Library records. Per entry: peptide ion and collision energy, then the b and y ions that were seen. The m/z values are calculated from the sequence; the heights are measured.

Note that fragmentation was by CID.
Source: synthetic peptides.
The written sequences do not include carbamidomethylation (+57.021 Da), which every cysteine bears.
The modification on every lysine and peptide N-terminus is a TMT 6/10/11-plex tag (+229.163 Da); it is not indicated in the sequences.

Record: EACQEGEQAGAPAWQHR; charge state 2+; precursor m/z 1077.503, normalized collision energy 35
    359.213 <9> = b(1)
    430.250 <7> = b(2)
    440.236 <5> = y(3)
    497.254 <1> = y(9)^2
    590.281 <9> = b(3)
    626.316 <8> = y(4)
    697.353 <5> = y(5)
    718.339 <18> = b(4)
    794.406 <100> = y(6)
    847.382 <49> = b(5)
    862.882 <4> = y(15)^2
    865.443 <20> = y(7)
    898.400 <7> = y(16)^2
    904.403 <11> = b(6)
    922.464 <43> = y(8)
    990.447 <9> = b(16)^2
    993.501 <29> = y(9)
    1033.446 <68> = b(7)
    1121.560 <30> = y(10)
    1161.504 <38> = b(8)
    1232.542 <30> = b(9)
    1250.603 <9> = y(11)
    1289.563 <24> = b(10)
    1307.624 <57> = y(12)
    1360.600 <74> = b(11)
    1436.667 <14> = y(13)
    1457.653 <1> = b(12)
    1528.690 <8> = b(13)
    1564.725 <7> = y(14)
    1714.769 <6> = b(14)
    1724.756 <7> = y(15)
    1795.793 <15> = y(16)
    1842.828 <5> = b(15)
    1979.887 <9> = b(16)

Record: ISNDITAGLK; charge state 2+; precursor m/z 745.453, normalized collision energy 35
    343.254 <3> = b(1)
    359.737 <2> = y(5)^2
    376.276 <100> = y(1)
    416.279 <77> = y(6)^2
    473.792 <10> = y(7)^2
    489.360 <18> = y(2)
    530.814 <16> = y(8)^2
    544.329 <1> = b(3)
    546.381 <79> = y(3)
    574.330 <2> = y(9)^2
    617.418 <84> = y(4)
    659.356 <7> = b(4)
    718.466 <22> = y(5)
    772.440 <2> = b(5)
    831.550 <2> = y(6)
    873.488 <37> = b(6)
    944.525 <61> = b(7)
    946.577 <3> = y(7)
    1001.547 <9> = b(8)
    1114.631 <50> = b(9)
    1147.652 <5> = y(9)

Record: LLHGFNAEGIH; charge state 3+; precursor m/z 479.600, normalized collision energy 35
    156.077 <24> = y(1)
    269.161 <2> = y(2)
    297.202 <40> = b(3)^2
    320.656 <1> = y(6)^2
    326.182 <57> = y(3)
    343.254 <6> = b(1)
    394.190 <2> = y(7)^2
    399.247 <18> = b(5)^2
    422.701 <5> = y(8)^2
    455.225 <12> = y(4)
    456.338 <86> = b(2)
    491.230 <3> = y(9)^2
    491.787 <27> = b(7)^2
    526.262 <15> = y(5)
    547.773 <6> = y(10)^2
    556.309 <21> = b(8)^2
    584.819 <100> = b(9)^2
    593.397 <21> = b(3)
    640.305 <39> = y(6)
    641.361 <48> = b(10)^2
    650.419 <9> = b(4)
    787.373 <8> = y(7)
    797.487 <3> = b(5)
    844.395 <30> = y(8)
    1168.631 <1> = b(9)

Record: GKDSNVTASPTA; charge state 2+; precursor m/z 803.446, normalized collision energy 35
    288.155 <8> = y(3)
    375.187 <4> = y(4)
    530.314 <11> = b(6)^2
    580.837 <23> = b(7)^2
    616.356 <47> = b(8)^2
    644.450 <4> = b(2)
    646.341 <15> = y(7)
    659.872 <100> = b(9)^2
    708.398 <4> = b(10)^2
    758.922 <23> = b(11)^2
    759.477 <24> = b(3)
    760.384 <3> = y(8)
    847.416 <2> = y(9)
    960.551 <5> = b(5)
    1059.620 <11> = b(6)
    1160.668 <6> = b(7)
    1231.705 <14> = b(8)
    1318.737 <25> = b(9)
    1319.700 <5> = y(11)

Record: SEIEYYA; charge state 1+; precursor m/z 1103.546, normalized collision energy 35
    317.202 <1> = b(1)
    446.245 <23> = b(2)
    559.329 <19> = b(3)
    688.371 <79> = b(4)
    851.435 <100> = b(5)
    1014.498 <87> = b(6)

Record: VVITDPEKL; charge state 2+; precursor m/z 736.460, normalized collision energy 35
    329.239 <11> = b(1)
    428.307 <13> = b(2)
    489.360 <8> = y(2)
    541.391 <11> = b(3)
    642.439 <5> = b(4)
    670.913 <10> = b(8)^2
    715.455 <100> = y(4)
    757.466 <81> = b(5)
    830.482 <4> = y(5)
    931.530 <10> = y(6)
    983.561 <4> = b(7)
    1044.614 <9> = y(7)
    1143.682 <11> = y(8)

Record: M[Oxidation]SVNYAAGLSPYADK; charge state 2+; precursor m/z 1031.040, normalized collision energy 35
    376.276 <81> = y(1)
    377.206 <21> = b(1)
    464.238 <5> = b(2)
    491.303 <15> = y(2)
    511.790 <4> = y(7)^2
    562.340 <16> = y(3)
    563.306 <15> = b(3)
    677.349 <13> = b(4)
    692.869 <1> = y(11)^2
    725.403 <6> = y(4)
    749.891 <5> = y(12)^2
    799.425 <1> = y(13)^2
    822.456 <100> = y(5)
    840.412 <22> = b(5)
    909.488 <92> = y(6)
    911.449 <43> = b(6)
    982.487 <39> = b(7)
    1039.508 <10> = b(8)
    1079.593 <69> = y(8)
    1150.631 <49> = y(9)
    1152.592 <45> = b(9)
    1221.668 <40> = y(10)
    1239.624 <37> = b(10)
    1384.731 <14> = y(11)
    1498.774 <22> = y(12)
    1499.740 <26> = b(12)
    1570.777 <4> = b(13)
    1597.842 <4> = y(13)
    1684.874 <10> = y(14)
    1685.804 <34> = b(14)

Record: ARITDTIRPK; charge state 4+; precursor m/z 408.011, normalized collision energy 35
    188.642 <1> = y(1)^2
    229.158 <10> = b(2)^2
    237.168 <7> = y(2)^2
    285.700 <1> = b(3)^2
    301.207 <2> = b(1)
    315.218 <2> = y(3)^2
    336.224 <2> = b(4)^2
    371.760 <14> = y(4)^2
    376.276 <13> = y(1)
    386.238 <53> = b(8)^3
    393.737 <100> = b(5)^2
    418.589 <3> = b(9)^3
    422.284 <91> = y(5)^2
    444.261 <20> = b(6)^2
    473.328 <43> = y(2)
    479.798 <29> = y(6)^2
    500.803 <15> = b(7)^2
    530.322 <13> = y(7)^2
    570.393 <7> = b(3)
    578.854 <2> = b(8)^2
    586.864 <5> = y(8)^2
    629.430 <1> = y(3)